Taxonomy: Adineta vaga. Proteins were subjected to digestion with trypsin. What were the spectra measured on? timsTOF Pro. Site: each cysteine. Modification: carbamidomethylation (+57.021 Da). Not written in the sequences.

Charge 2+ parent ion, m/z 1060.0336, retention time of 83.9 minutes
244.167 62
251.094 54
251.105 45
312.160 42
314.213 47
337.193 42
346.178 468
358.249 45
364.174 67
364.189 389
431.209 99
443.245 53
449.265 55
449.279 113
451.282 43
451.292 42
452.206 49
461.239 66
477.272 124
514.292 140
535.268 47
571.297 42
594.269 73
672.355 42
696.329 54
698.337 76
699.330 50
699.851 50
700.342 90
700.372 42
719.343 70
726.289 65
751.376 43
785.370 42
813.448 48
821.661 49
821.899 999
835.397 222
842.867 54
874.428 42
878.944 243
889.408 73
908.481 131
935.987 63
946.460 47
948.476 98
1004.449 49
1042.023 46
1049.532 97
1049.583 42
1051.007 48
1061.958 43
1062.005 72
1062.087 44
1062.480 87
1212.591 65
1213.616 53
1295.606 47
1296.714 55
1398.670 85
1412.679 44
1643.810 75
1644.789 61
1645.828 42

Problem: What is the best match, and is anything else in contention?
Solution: YSLIPFWYTLHYEASTK
Est. probability: 99%

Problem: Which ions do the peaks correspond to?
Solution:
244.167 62 ?
251.094 54 ?
251.105 45 b(2)
312.160 42 ?
314.213 47 ?
337.193 42 ?
346.178 468 b(3)-H2O
358.249 45 ?
364.174 67 ?
364.189 389 b(3)
431.209 99 internal-PFW
443.245 53 ?
449.265 55 ?
449.279 113 a(4)
451.282 43 ?
451.292 42 ?
452.206 49 ?
461.239 66 ?
477.272 124 b(4)
514.292 140 ?
535.268 47 y(5)
571.297 42 ?
594.269 73 internal-PFWY
672.355 42 ?
696.329 54 ?
698.337 76 y(6)
699.330 50 ?
699.851 50 y(11)²⁺
700.342 90 ?
700.372 42 ?
719.343 70 ?
726.289 65 ?
751.376 43 ?
785.370 42 ?
813.448 48 ?
821.661 49 ?
821.899 999 y(13)²⁺
835.397 222 y(7)
842.867 54 ?
874.428 42 ?
878.944 243 ?
889.408 73 ?
908.481 131 ?
935.987 63 ?
946.460 47 ?
948.476 98 y(8)
1004.449 49 ?
1042.023 46 ?
1049.532 97 y(9)
1049.583 42 ?
1051.007 48 ?
1061.958 43 ?
1062.005 72 ?
1062.087 44 ?
1062.480 87 ?
1212.591 65 y(10)
1213.616 53 ?
1295.606 47 ?
1296.714 55 ?
1398.670 85 y(11)
1412.679 44 ?
1643.810 75 ?
1644.789 61 ?
1645.828 42 ?

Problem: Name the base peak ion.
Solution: m/z 821.899: y(13)²⁺, the last 13 residues (PFWYTLHYEASTK), charge 2+.

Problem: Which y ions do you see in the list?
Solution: y5, y6, y7, y8, y9, y10, y11 and y13.

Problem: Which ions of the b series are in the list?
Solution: b2, b3 and b4.

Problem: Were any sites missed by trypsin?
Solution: No.